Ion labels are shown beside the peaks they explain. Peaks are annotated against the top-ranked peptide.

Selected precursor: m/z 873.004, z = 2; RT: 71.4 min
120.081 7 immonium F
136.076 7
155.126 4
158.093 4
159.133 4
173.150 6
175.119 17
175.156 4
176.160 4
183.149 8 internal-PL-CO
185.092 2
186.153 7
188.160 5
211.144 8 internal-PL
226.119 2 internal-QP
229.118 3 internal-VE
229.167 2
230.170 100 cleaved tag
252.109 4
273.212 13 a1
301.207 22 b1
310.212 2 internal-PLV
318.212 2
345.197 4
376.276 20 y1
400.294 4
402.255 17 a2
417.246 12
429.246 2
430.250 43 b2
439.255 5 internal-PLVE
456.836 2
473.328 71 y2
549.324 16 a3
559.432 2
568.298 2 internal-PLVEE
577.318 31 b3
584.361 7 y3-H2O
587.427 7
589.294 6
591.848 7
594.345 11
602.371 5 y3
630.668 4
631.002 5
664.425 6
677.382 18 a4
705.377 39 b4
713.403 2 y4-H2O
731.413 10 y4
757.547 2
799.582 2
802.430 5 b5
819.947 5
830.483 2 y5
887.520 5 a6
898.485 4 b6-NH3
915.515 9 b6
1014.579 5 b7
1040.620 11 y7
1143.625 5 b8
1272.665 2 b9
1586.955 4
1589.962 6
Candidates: {"[TMT6plex]-AEFQPLVEEPK[TMT6plex]": 0.90}
Calculated monoisotopic mass: 1743.9813 Da
Cleavages seen: 10 of 10
Protein match: Albumin (Alb, P07724)
Residues: 399-409
Precursor neutral mass: 1743.993 Da
Residues whose order the peaks leave open: none

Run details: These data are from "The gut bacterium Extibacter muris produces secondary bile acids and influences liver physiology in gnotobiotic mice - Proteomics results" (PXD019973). The biological source of the sample is Mus musculus. Sample conditions: material: liver. Digestion of the proteins employed trypsin. Mass spectrometer: Q Exactive HF.